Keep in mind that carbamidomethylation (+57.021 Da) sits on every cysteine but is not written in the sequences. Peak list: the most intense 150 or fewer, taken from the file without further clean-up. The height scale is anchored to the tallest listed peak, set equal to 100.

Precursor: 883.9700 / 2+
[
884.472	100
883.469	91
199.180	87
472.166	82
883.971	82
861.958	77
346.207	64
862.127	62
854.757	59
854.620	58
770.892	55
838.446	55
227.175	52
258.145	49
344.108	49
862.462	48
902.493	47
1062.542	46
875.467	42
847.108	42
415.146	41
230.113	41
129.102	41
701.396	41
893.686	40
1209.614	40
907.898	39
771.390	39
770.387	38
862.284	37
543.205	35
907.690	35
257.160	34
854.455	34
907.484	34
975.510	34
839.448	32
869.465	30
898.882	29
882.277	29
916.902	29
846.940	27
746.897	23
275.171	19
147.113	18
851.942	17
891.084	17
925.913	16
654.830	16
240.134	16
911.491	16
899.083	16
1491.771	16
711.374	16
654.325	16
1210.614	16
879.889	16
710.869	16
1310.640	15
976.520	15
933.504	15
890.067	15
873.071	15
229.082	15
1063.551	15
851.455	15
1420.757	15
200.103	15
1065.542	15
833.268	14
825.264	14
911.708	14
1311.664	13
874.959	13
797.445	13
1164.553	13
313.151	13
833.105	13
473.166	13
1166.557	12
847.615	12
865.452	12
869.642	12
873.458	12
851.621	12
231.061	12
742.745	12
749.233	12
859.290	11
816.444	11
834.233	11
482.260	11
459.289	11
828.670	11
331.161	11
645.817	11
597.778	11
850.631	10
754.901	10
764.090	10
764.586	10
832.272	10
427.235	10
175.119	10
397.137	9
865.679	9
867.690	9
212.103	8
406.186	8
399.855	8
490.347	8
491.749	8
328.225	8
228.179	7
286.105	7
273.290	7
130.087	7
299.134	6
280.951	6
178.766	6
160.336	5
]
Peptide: LITQTFSHHNQLAQK via the M+1 peak [high]
Modified residues: none
Theoretical neutral mass: 1764.9271 Da
Bond coverage: 12 of 14
Protein match: Nuclear migration protein nudC (NUDC, Q9Y266)
Location: 54-68
Fragment assignments: 129.102 -> y1-H2O; 130.087 -> y1-NH3; 147.113 -> y1; 199.180 -> a2; 227.175 -> b2; 228.179 -> b2 iso1; 257.160 -> y2-H2O; 258.145 -> y2-NH3; 275.171 -> y2; 313.151 -> internal TQT-H2O; 328.225 -> b3; 331.161 -> internal TQT; 346.207 -> y3; 459.289 -> y4; 645.817 -> b11-NH3++; 654.325 -> b11++; 654.830 -> b11++ iso1; 701.396 -> y6; 710.869 -> b12++; 711.374 -> b12++ iso1; 770.387 -> y13++; 770.892 -> y13++ iso1; 771.390 -> y13++ iso2; 838.446 -> y7; 839.448 -> y7 iso1; 874.959 -> precursor-NH3++; 875.467 -> precursor-NH3++ iso1; 883.469 -> precursor++; 883.971 -> precursor++ iso1; 884.472 -> precursor++ iso2; 975.510 -> y8; 976.520 -> y8 iso1; 1062.542 -> y9; 1063.551 -> y9 iso1; 1065.542 -> b9; 1209.614 -> y10; 1210.614 -> y10 iso1; 1310.640 -> y11; 1491.771 -> b13

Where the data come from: Sample source (organism): Homo sapiens. The sample: material: cultured cells; fraction: HILIC fraction 14. The digest was prepared with trypsin. Fragmentation used: HCD.